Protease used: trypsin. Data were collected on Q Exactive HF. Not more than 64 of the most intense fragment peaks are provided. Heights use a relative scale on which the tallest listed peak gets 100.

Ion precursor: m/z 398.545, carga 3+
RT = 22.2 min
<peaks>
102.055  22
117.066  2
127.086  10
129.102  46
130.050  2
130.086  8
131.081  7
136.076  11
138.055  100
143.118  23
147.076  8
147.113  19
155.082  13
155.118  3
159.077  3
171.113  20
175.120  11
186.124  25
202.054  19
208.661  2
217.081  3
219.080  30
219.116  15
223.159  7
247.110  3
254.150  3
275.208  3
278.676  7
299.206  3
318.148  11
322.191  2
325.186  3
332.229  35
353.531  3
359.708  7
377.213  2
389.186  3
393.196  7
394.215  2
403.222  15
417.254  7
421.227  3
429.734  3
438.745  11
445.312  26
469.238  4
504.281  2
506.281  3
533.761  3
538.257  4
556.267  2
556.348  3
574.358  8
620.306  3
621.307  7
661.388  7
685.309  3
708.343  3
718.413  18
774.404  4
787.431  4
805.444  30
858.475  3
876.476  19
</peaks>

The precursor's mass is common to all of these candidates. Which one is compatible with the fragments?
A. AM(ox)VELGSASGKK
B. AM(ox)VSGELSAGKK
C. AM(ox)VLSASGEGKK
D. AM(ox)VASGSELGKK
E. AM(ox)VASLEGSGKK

Choice D (AM(ox)VASGSELGKK). Matched b and y ions: 7 for A, 7 for B, 7 for C, 16 for D and 12 for E.

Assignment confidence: high, 99%
Identified fragments: imm(E) at 102.055; y1-H2O at 129.102; y1-NH3 at 130.086; int AS-CO at 131.081; int VA-CO at 143.118; y1 at 147.113; b2-CH4SO at 155.082; int AS at 159.077; int VA at 171.113; int GK at 186.124; int SE at 217.081; b2 at 219.080; int M(ox)V-CO at 219.116; y4++ at 223.159; int M(ox)V at 247.110; b3-CH4SO at 254.150; y2 at 275.208; y5-H2O++ at 278.676; int LGK at 299.206; b3 at 318.148; y6-H2O++ at 322.191; b4-CH4SO at 325.186; y3 at 332.229; y7++ at 359.708; p-CH4SO+++ at 377.213; b4 at 389.186; y8-H2O++ at 394.215; y8++ at 403.222; y9-H2O++ at 429.734; y9++ at 438.745; y4 at 445.312; b6-CH4SO at 469.238; y5-H2O at 556.348; y5 at 574.358; y6 at 661.388; y7 at 718.413; y8-H2O at 787.431; y8 at 805.444; y9-H2O at 858.475; y9 at 876.476